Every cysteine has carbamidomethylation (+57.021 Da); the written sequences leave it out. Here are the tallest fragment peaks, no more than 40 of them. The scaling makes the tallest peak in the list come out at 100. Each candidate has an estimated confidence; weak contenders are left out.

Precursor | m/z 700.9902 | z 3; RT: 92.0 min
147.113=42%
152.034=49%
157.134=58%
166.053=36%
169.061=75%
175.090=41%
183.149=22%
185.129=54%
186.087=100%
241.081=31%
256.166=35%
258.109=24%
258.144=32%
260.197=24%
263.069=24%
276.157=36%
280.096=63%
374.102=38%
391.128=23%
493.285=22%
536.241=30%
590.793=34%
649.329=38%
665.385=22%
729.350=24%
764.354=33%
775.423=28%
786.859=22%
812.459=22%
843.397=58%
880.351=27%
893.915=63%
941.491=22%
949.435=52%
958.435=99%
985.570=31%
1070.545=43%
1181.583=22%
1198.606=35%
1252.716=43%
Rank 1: GQETLDRFDFQDLMEEK - very strong
PTMs: none; Monoisotopic mass: 2099.9470 Da; Precursor error: +0.8 ppm; Explained intensity: 46%; Bonds covered: 10 of 16; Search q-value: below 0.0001; Protein match: Probable ATP-dependent transporter SufC (sufC, P77499); Taxon: Escherichia coli; Precursor neutral mass: 2099.949 Da; Stretches of unproven order: G1-Q2, R7-Q11, M14-E15
Peak assignments: 186.087 (b2), 958.435 (y15++), 169.061 (b2-NH3), 893.915 (y14++), 843.397 (y13++), 949.435 (y15-H2O++), 147.113 (y1), 649.329 (y5), 276.157 (y2), 764.354 (y6), 258.144 (y2-H2O), 536.241 (y4), 258.109 (int. QE), 729.350 (y11++), 786.859 (y12++)

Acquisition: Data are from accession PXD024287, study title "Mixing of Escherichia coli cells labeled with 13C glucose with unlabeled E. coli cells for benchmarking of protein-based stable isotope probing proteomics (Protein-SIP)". Biological source: Escherichia coli. Sample conditions: strain: K-12; material: cell pellet; medium: M9 minimal medium with glucose. Proteins were proteolysed with trypsin. For these measurements the instrument was Q Exactive Plus and fragmentation was done by HCD.